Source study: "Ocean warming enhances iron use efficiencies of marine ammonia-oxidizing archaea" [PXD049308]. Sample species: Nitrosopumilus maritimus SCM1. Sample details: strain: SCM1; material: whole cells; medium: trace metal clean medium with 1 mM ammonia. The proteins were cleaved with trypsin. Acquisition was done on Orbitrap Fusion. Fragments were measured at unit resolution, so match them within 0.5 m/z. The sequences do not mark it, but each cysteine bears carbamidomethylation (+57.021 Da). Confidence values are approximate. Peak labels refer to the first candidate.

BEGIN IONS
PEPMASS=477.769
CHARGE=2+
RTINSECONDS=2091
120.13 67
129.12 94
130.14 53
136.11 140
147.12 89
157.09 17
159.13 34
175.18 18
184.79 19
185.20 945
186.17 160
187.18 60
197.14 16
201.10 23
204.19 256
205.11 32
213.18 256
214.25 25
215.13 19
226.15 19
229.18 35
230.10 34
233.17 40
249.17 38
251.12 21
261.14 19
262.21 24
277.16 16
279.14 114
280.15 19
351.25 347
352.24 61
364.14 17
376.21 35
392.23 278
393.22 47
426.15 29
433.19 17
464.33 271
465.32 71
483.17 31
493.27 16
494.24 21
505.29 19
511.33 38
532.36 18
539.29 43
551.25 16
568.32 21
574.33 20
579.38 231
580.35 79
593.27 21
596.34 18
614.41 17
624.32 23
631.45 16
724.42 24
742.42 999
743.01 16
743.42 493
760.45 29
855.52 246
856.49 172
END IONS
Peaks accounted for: 147.12 y1 | 204.19 y2 | 351.25 y3 | 464.33 y4 | 579.38 y5 | 742.42 y6 | 855.52 y7 | 213.18 b2 | 376.21 b3 | 129.12 y1-H2O | 724.42 y6-H2O | 185.20 a2 | 120.13 imm F | 136.11 imm Y | 352.24 y3 iso1 | 465.32 y4 iso1 | 580.35 y5 iso1 | 856.49 y7 iso1
Ranking:
1. VLYDLFGK (prob. 99%)
Mods: none | Calculated monoisotopic mass: 953.5222 Da | Bonds covered: 7 of 7 | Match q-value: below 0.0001 | Protein: Transcription factor E (tfe, A9A625) | Location: 53-60